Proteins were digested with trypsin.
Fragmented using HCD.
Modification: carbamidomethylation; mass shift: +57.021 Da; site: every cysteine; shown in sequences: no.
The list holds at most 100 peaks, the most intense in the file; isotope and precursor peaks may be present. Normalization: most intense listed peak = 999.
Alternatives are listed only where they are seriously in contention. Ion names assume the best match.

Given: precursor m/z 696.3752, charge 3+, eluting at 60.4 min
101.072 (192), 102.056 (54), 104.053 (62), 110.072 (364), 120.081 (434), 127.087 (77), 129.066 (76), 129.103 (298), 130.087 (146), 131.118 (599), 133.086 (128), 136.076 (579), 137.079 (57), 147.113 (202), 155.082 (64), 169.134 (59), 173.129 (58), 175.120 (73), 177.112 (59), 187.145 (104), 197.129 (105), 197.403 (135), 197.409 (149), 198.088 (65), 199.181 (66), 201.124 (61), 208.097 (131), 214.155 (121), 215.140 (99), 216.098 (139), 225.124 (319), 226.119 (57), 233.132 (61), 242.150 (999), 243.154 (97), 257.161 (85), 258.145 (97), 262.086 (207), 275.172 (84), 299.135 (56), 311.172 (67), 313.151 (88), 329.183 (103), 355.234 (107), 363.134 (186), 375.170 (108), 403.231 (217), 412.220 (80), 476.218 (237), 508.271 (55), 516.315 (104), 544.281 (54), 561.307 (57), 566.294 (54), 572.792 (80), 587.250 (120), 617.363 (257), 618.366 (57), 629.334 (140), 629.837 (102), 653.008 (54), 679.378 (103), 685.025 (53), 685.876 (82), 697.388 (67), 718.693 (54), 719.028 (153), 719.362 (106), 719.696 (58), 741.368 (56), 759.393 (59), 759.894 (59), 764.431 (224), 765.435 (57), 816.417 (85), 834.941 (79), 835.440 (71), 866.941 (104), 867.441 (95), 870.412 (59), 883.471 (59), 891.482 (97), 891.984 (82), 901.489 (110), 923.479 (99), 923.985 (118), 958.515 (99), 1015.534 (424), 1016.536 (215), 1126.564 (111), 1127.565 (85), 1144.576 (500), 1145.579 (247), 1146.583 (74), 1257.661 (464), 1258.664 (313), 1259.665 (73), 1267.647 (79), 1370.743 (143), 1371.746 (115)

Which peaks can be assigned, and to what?
y1 at 147.113; y2 at 275.172; y4 at 403.231; y5 at 516.315; y6 at 617.363; y7 at 764.431; y8 at 901.489; y9 at 958.515; y10 at 1015.534; y10^2+ at 508.271; y11 at 1144.576; y11^2+ at 572.792; y12 at 1257.661; y12^2+ at 629.334; y13 at 1370.743; y13^2+ at 685.876; y14^2+ at 759.393; y15^2+ at 816.417; y16^2+ at 866.941; y17^2+ at 923.479; b2 at 242.150; b3 at 355.234; y1-H2O at 129.103; y1-NH3 at 130.087; y2-H2O at 257.161; y2-NH3 at 258.145; y3-NH3 at 329.183; y11-H2O at 1126.564; y16-CH4SO^2+ at 834.941; y17-CH4SO^2+ at 891.482; b2-NH3 at 225.124; a2 at 214.155; internal-GA at 129.066; internal-LT-CO at 187.145; internal-LT-H2O at 197.129; internal-TN-H2O at 198.088; internal-LT at 215.140; internal-TN at 216.098; internal-NM[+15.9949] at 262.086; internal-TNM[+15.9949] at 363.134; internal-NM[+15.9949]I at 375.170; internal-LTNM[+15.9949] at 476.218; imm. Q at 101.072; imm. E at 102.056; imm. M at 104.053; imm. H at 110.072; imm. F at 120.081; b2 isotope at 243.154; y6 isotope at 618.366; y12^2+ isotope at 629.837; y14^2+ isotope at 759.894; y7 isotope at 765.435; y16-CH4SO^2+ isotope at 835.440; y16^2+ isotope at 867.441; y17-CH4SO^2+ isotope at 891.984; y17^2+ isotope at 923.985; y10 isotope at 1016.536; y11-H2O isotope at 1127.565; y11 isotope at 1145.579; y11 2nd isotope at 1146.583; y12 isotope at 1258.664; y12 2nd isotope at 1259.665; y13 isotope at 1371.746

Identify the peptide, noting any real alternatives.
LQLTNM[+15.9949]IIEGGHFTLGAQK
Match probability: 0.99